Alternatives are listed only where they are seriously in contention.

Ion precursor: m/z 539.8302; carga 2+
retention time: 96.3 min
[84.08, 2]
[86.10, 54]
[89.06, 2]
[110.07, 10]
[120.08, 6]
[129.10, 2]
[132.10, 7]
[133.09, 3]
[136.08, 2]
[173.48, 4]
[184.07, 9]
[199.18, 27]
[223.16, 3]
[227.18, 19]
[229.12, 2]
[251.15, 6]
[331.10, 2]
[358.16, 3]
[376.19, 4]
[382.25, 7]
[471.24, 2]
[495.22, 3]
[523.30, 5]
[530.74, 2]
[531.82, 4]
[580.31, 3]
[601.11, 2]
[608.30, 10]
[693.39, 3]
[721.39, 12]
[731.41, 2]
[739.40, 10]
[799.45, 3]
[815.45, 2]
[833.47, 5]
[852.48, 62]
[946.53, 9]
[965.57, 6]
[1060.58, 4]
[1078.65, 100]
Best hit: LIILDEIHL - 0.65; or LIIDEIHLL - 0.10; or IILDEIHLL - 0.10
Precursor neutral mass: 1077.646 Da
Assignments (top candidate): 86.10 is immonium L/I, 110.07 is immonium H, 132.10 is y1, 199.18 is a2, 227.18 is b2, 229.12 is internal LD, 251.15 is y2-H2O, 358.16 is internal LDE, 382.25 is y3, 471.24 is internal ILDE, 495.22 is internal DEIH, 608.30 is y5-H2O, 721.39 is y6-H2O, 739.40 is y6, 852.48 is y7, 965.57 is y8, 1078.65 is prec

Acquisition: This one is from Homo sapiens. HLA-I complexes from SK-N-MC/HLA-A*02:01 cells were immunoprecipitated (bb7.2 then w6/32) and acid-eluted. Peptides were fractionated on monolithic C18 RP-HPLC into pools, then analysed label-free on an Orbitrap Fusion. Sample details: run type: fraction series; strain: SK-N-MC expressing HLA-A*02:01; material: cells; health: Ewing sarcoma; treatment: untreated; extract: HLA class I peptides (bb7.2 immunoprecipitation); fraction: 2. Protease digestion: not performed. The measurements were made on Orbitrap Fusion.